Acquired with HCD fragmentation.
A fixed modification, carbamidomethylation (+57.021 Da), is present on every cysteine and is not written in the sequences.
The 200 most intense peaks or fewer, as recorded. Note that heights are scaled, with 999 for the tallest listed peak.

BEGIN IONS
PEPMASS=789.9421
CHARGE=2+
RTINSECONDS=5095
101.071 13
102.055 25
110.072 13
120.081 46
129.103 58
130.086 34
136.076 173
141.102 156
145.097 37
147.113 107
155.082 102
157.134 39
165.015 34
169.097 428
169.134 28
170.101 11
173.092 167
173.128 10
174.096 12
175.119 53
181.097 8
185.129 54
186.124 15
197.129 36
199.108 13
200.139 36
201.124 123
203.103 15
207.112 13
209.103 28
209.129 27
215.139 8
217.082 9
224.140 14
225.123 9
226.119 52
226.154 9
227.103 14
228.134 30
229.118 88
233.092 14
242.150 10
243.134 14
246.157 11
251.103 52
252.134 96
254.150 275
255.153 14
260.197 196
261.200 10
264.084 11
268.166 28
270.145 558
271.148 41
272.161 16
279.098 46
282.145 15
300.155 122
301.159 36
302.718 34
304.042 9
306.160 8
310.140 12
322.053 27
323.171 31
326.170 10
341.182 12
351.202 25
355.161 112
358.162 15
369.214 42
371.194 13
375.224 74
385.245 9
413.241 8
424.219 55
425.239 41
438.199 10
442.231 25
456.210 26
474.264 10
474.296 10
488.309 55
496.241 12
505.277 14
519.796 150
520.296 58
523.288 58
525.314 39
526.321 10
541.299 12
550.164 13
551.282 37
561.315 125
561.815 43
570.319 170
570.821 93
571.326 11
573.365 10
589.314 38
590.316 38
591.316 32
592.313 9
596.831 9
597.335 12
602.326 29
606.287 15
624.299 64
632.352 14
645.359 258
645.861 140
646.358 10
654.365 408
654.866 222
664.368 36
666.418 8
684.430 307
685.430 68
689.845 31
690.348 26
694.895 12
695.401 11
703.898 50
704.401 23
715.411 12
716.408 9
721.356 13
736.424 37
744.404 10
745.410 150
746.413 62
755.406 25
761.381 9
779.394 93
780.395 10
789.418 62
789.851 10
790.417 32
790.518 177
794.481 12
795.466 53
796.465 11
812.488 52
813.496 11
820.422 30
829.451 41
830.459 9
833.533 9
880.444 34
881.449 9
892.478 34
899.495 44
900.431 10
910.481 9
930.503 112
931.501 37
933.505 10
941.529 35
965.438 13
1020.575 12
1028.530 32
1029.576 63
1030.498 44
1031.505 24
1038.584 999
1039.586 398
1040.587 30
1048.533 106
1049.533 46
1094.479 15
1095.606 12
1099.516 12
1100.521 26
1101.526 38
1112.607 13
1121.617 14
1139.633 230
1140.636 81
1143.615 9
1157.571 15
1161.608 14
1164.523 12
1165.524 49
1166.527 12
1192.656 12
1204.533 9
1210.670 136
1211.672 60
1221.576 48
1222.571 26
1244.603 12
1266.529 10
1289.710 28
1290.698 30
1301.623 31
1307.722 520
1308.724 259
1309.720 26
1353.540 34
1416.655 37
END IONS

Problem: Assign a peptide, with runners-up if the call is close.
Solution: ATVPATPEQPVLDLK (99%)

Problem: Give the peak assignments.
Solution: {"147.113": "y1", "260.197": "y2", "375.224": "y3", "488.309": "y4", "684.430": "y6", "812.488": "y7", "941.529": "y8", "1038.584": "y9", "519.796": "y9++", "1139.633": "y10", "570.319": "y10++", "1210.670": "y11", "1307.722": "y12", "654.365": "y12++", "703.898": "y13++", "173.092": "b2", "272.161": "b3", "369.214": "b4", "541.299": "b6", "129.103": "y1-H2O", "130.086": "y1-NH3", "666.418": "y6-H2O", "794.481": "y7-H2O", "795.466": "y7-NH3", "1020.575": "y9-H2O", "1121.617": "y10-H2O", "561.315": "y10-H2O++", "1192.656": "y11-H2O", "596.831": "y11-H2O++", "1289.710": "y12-H2O", "1290.698": "y12-NH3", "645.359": "y12-H2O++", "694.895": "y13-H2O++", "745.410": "y14-H2O++", "155.082": "b2-H2O", "254.150": "b3-H2O", "351.202": "b4-H2O", "523.288": "b6-H2O", "145.097": "a2", "141.102": "internal PA-CO", "169.097": "internal PA", "169.134": "internal VP-CO", "173.128": "internal TV-CO", "181.097": "internal TP-H2O", "197.129": "internal VP", "199.108": "internal TP", "201.124": "internal TV", "226.119": "internal QP", "227.103": "internal PE", "229.118": "internal LD", "252.134": "internal PAT-H2O", "268.166": "internal VPA", "270.145": "internal PAT", "355.161": "internal PEQ", "425.239": "internal PVLD", "456.210": "internal TPEQ", "496.241": "internal PATPE", "551.282": "internal PEQPV", "624.299": "internal PATPEQ", "664.368": "internal PEQPVL", "101.071": "Imm-Q", "102.055": "Imm-E", "170.101": "internal PA M+1", "174.096": "b2 M+1", "255.153": "b3-H2O M+1", "261.200": "y2 M+1", "271.148": "internal PAT M+1", "520.296": "y9++ M+1", "561.815": "y10-H2O++ M+1", "570.821": "y10++ M+1", "571.326": "y10++ M+2", "597.335": "y11-H2O++ M+1", "645.861": "y12-H2O++ M+1", "646.358": "y12-H2O++ M+2", "654.866": "y12++ M+1", "685.430": "y6 M+1", "695.401": "y13-H2O++ M+1", "704.401": "y13++ M+1", "796.465": "y7-NH3 M+1", "813.496": "y7 M+1", "1039.586": "y9 M+1", "1040.587": "y9 M+2", "1140.636": "y10 M+1", "1211.672": "y11 M+1", "1308.724": "y12 M+1", "1309.720": "y12 M+2"}

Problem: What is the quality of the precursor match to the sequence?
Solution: The calculated m/z equals 789.9405; accordingly, the error equals +2.0 ppm.

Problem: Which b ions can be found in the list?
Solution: b2, b3, b4 and b6.